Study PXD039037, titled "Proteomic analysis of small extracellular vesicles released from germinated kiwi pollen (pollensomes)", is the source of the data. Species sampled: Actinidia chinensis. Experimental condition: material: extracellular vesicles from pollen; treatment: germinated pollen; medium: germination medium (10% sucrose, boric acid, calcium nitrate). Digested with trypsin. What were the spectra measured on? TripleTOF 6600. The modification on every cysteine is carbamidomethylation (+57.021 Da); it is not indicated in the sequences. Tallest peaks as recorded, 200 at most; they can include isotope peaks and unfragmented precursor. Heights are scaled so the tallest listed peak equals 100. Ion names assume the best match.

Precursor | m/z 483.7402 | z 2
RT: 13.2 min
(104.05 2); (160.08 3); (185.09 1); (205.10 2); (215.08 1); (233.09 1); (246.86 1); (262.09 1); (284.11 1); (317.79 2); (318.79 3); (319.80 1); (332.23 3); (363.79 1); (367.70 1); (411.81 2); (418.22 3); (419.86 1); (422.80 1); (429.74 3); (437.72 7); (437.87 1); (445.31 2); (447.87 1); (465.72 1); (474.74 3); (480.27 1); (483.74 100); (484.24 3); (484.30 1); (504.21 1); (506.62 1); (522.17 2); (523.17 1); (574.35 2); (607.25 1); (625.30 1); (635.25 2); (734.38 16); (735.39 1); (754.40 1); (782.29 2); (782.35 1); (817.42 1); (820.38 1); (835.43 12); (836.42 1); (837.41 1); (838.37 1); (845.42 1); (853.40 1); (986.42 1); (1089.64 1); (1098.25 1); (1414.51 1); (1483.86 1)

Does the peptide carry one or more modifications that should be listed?
No modifications to list.

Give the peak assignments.
332.23 y3 +GKK, 445.31 y4 +I, 574.35 y5 +E, 734.38 y6 +C, 367.70 y6^2, 835.43 y7 +T, 418.22 y7^2, 233.09 b2 +MT, 522.17 b4 +CE, 635.25 b5 +I, 817.42 y7-H2O, 215.08 b2-H2O, 205.10 a2, 474.74 precursor-H2O^2, 483.74 precursor^2, 262.09 internal TC, 104.05 M immonium, 484.24 precursor^2+i, 735.39 y6+i

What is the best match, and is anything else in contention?
MTCEIGKK
How sure: 0.99

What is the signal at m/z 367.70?
The ion observed at m/z 367.70 is y6^2. It represents the last 6 residues (CEIGKK), charge 2+.

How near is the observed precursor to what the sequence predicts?
m/z calculated: 483.7410. Resulting error: -1.6 ppm.